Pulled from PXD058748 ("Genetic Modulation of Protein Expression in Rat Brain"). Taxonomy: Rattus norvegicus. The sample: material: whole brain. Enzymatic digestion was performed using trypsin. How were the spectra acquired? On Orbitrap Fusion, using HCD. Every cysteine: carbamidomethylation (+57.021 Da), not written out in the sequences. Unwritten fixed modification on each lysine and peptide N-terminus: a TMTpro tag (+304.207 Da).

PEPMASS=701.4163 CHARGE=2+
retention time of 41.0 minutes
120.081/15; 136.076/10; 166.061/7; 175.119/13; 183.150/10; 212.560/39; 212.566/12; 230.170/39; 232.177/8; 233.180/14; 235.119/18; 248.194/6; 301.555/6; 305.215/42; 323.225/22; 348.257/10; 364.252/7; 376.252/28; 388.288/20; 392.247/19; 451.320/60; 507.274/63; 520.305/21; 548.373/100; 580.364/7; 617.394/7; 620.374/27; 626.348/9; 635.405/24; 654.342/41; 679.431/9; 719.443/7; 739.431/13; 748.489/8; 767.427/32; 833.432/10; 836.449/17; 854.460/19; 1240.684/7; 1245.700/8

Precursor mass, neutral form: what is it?
It comes to 1400.818 Da, via (m/z − 1.00728) × 2.

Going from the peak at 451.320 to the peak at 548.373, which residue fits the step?
The peaks are 97.053 apart, matching proline (P) with residue mass 97.053.

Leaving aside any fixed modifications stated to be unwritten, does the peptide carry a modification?
No, there is none to report.

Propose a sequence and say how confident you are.
- SDFLSPK	secure

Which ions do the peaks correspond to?
y1+ 451.320, y2+ 548.373, y3+ 635.405, y4+ 748.489, b1+ 392.247, b2+ 507.274, b3+ 654.342, b4+ 767.427, b5+ 854.460, y3-H2O+ 617.394, b5-H2O+ 836.449, a1+ 364.252, a3+ 626.348, a4+ 739.431, immonium F 120.081, cleaved tag 305.215

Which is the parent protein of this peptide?
Kin17 DNA and RNA binding protein (Kin, A0ABK0L225), residues 4 to 10; it is shared, with other genes numbering 1.